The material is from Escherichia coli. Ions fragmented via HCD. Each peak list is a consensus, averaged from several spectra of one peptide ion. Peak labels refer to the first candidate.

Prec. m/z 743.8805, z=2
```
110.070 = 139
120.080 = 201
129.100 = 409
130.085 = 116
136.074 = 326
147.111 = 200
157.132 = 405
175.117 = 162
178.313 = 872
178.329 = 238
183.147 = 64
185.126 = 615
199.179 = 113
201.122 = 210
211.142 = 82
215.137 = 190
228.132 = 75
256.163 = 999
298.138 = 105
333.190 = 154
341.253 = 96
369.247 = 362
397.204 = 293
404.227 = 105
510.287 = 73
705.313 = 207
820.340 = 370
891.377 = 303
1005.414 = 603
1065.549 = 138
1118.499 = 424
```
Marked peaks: 147.111 y1, 333.190 y2, 404.227 y3, 705.313 y6, 820.340 y7, 891.377 y8, 1005.414 y9, 1118.499 y10, 185.126 b2, 256.163 b3, 369.247 b4, 129.100 y1-H2O, 130.085 y1-NH3, 157.132 a2, 341.253 a4, 228.132 int(LN)
Call: ALALLNAN(+0.98)GEN(+0.98)AWK
Posterior probability: 99%
PTMs: deamidation on N8 and deamidation on N11 | Monoisotopic mass: 1485.7464 Da | Explained intensity: 63% | Order taken from the database: A1-L2, G9-N11